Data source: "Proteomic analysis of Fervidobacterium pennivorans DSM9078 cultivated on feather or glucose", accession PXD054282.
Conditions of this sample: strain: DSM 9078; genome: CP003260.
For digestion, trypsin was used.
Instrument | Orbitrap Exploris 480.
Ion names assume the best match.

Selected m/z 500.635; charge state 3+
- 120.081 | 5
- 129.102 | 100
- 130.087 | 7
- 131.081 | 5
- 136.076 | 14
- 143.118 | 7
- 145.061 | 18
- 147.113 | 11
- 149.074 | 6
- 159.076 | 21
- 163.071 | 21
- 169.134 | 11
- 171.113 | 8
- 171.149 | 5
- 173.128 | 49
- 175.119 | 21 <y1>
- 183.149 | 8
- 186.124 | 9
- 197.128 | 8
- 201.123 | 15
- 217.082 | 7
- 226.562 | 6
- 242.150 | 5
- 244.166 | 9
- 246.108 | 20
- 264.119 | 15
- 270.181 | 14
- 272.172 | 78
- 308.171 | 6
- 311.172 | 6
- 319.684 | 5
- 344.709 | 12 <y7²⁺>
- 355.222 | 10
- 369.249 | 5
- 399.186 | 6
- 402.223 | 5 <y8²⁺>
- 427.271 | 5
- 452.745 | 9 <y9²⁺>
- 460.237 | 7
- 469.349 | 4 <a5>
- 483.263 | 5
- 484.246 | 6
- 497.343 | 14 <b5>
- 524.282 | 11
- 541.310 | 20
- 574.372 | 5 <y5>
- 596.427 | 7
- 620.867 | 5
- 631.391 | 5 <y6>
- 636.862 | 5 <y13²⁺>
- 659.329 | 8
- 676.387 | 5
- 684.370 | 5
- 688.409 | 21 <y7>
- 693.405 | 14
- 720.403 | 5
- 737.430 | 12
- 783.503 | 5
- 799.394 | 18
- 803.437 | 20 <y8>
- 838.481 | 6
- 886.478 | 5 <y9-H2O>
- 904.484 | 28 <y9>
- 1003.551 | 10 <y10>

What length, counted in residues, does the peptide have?
15 residues in total.

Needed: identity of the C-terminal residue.
That is arginine (R).

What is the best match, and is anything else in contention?
KVGIVVTN(deam)GGGTIKR (99%)

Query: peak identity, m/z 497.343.
m/z 497.343 is identified as b5, representing the first 5 residues (KVGIV), charge 1+.

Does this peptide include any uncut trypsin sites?
Yes, 2; the enzyme did not cut after K1 and K14.

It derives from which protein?
NADPH-dependent FMN reductase (Ferpe_0622, H9UB58), residues 106 to 120.